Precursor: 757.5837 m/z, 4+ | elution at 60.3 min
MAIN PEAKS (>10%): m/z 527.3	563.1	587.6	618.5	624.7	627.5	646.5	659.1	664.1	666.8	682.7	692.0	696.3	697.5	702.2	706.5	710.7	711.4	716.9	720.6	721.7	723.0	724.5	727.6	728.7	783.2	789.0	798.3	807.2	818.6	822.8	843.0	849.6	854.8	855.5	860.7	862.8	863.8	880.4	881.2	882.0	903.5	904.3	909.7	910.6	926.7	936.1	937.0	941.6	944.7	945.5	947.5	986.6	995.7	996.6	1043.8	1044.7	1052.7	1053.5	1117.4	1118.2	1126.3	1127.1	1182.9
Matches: {"STLM(ox)NTLFNTT(fo)FETEEASHHEEC(cam)VR": "medium, 65%", "STLM(ox)NTLFNT(fo)TFETEEASHHEEC(cam)VR": "very low, 20%"}
From protein: Septin (Septin8, A0A0G2K7G7); Protein positions: 58-82
Peak identities (best match): {"789.0": "y19³⁺", "807.2": "y13²⁺", "880.4": "y14²⁺", "909.7": "y22³⁺", "995.7": "y16²⁺", "1052.7": "y17²⁺", "1126.3": "y18²⁺"}

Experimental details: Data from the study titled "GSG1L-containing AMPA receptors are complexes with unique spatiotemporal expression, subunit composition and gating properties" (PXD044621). The biological source of the sample is Rattus norvegicus. The study characterises AMPA receptor complexes containing the auxiliary subunit GSG1L in rat brain. GSG1L-containing complexes were affinity purified from solubilized brain membranes of wild-type rats with three anti-GSG1L antibodies, with GSG1L knockout brain as negative control, and co-purified proteins were quantified by LC-MS/MS. Conditions of this sample: material: brain membranes; extract: affinity purified protein complexes, in-gel tryptic digest. The digestion used trypsin. Recorded on LTQ Orbitrap Elite. Fragment masses are of low resolution, good to about 0.5 m/z.